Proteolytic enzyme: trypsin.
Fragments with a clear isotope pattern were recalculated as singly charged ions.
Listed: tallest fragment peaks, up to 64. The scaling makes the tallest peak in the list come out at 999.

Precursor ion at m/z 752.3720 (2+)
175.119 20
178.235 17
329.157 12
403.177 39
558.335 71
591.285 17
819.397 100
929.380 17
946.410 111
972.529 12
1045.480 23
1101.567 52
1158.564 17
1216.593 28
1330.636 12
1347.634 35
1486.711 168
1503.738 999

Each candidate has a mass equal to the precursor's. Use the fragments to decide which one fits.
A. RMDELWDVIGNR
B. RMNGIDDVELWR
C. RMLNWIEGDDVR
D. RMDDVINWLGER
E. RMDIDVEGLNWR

A = RMDELWDVIGNR. The counts of b and y ions that match are 10 for A, 3 for B, 3 for C, 5 for D and 5 for E.

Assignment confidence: very high
Matched peaks:
175.119: y1
329.157: y3-NH3
403.177: b3
558.335: y5
929.380: b7-NH3
946.410: b7
972.529: y8
1045.480: b8
1101.567: y9
1158.564: b9
1216.593: y10
1347.634: y11
1503.738: prec